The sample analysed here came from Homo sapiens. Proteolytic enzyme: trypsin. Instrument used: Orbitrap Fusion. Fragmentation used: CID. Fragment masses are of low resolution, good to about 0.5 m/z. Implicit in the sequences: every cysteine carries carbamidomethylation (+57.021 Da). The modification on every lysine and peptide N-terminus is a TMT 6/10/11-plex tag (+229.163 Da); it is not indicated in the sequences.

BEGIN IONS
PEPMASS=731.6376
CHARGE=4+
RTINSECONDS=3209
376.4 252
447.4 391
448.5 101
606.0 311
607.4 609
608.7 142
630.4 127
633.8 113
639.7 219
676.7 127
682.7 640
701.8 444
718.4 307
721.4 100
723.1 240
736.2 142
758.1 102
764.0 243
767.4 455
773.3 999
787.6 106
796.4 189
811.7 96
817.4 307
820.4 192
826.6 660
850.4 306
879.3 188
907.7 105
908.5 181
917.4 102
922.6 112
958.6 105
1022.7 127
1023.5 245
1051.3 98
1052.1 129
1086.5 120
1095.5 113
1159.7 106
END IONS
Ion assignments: 376.4 = y(1)+, 447.4 = y(2)+, 448.5 = y(2)+ iso1, 606.0 = b(11)+++, 607.4 = y(3)+, 639.7 = b(12)+++, 682.7 = b(13)+++, 701.8 = b(14)+++, 773.3 = b(16)+++, 787.6 = b(9)++, 826.6 = b(17)+++, 850.4 = b(18)+++, 879.3 = y(6)+, 958.6 = b(12)++, 1023.5 = b(13)++, 1095.5 = b(15)++
Proposed sequence: RSPEEKQEMLQTEGSQCAK (prob. 99%)
Mods: only the fixed ones | Theoretical neutral mass: 2922.5148 Da | Mass error: +2.2 ppm | Bonds covered: 9 of 18 | Protein: V-type proton ATPase subunit H (ATP6V1H, Q9UI12) | Protein positions: 57-75 | Protein's organism: Homo sapiens | Precursor neutral mass: 2922.521 Da | Order not shown by the fragments: R1-M9, L10-Q11